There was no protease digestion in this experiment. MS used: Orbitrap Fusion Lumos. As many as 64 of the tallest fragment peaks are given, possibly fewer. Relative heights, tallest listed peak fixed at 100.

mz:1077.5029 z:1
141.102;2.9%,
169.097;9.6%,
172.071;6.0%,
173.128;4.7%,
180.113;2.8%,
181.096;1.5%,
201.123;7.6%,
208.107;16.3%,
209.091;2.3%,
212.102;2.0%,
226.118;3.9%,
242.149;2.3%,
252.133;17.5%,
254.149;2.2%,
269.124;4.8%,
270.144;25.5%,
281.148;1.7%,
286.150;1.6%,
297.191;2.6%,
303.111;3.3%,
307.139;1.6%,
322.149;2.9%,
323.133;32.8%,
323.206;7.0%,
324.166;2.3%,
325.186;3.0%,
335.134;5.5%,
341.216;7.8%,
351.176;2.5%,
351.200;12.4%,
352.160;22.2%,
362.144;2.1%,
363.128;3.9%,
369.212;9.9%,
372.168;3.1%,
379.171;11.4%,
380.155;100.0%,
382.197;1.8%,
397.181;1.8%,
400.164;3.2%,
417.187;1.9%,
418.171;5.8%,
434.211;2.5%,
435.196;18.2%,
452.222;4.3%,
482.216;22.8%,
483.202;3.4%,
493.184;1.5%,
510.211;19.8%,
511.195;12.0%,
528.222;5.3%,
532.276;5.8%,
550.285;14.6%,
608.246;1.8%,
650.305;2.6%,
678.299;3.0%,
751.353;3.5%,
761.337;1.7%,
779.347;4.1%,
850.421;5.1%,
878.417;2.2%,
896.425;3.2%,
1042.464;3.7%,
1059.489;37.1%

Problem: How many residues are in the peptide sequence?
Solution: Residue count: 10.

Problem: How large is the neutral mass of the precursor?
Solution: Take the m/z, subtract 1.00728, multiply what remains by 1, and you get 1076.496 Da.

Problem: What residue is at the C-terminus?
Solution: It is tyrosine (Y).

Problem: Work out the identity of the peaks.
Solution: 281.15 y2 +VY | 382.20 y3 +T | 550.29 y5 +PA | 226.12 b2 +QP | 397.18 b4 +NG | 528.22 b5 +M | 896.43 b9 | 532.28 y5-H2O | 510.21 b5-H2O | 511.20 b5-NH3 | 608.25 b6-NH3 | 678.30 b7-H2O | 779.35 b8-H2O | 878.42 b9-H2O | 1059.49 parent-H2O | 252.13 int PAT-H2O | 269.12 int PNG | 270.14 int PAT | 303.11 int NGM | 369.21 int PATV | 400.16 int PNGM

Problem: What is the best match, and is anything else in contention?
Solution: QPNGMPATVY
Estimated confidence: very high
Next best: none found